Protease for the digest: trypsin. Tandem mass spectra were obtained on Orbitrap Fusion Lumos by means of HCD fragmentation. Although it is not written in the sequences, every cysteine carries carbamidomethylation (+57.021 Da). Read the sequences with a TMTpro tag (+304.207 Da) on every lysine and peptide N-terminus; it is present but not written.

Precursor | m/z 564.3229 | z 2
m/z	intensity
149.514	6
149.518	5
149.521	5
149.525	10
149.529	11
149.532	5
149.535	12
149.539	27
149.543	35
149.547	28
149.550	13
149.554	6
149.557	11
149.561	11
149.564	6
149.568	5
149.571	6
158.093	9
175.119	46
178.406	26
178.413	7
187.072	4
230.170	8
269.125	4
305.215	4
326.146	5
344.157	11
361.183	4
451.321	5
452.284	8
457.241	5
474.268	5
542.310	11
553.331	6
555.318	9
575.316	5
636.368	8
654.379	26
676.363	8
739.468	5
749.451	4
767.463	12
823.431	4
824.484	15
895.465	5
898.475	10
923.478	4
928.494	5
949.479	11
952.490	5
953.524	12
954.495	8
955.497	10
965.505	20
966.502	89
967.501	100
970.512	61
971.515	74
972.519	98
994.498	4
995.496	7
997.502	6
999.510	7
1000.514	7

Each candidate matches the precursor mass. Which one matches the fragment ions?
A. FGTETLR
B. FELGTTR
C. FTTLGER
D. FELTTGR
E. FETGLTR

C, which is FTTLGER. Matched b and y ions: 4 for A, 4 for B, 11 for C, 4 for D and 4 for E.

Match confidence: 0.99
What each peak is: 158.09 -> y1-NH3 | 175.12 -> y1 | 305.22 -> whole tag | 344.16 -> y3-NH3 | 361.18 -> y3 | 452.28 -> b1 | 457.24 -> y4-NH3 | 474.27 -> y4 | 553.33 -> b2 | 555.32 -> parent-H2O++ | 575.32 -> y5 | 636.37 -> b3-H2O | 654.38 -> b3 | 676.36 -> y6 | 739.47 -> a4 | 749.45 -> b4-H2O | 767.46 -> b4 | 824.48 -> b5 | 953.52 -> b6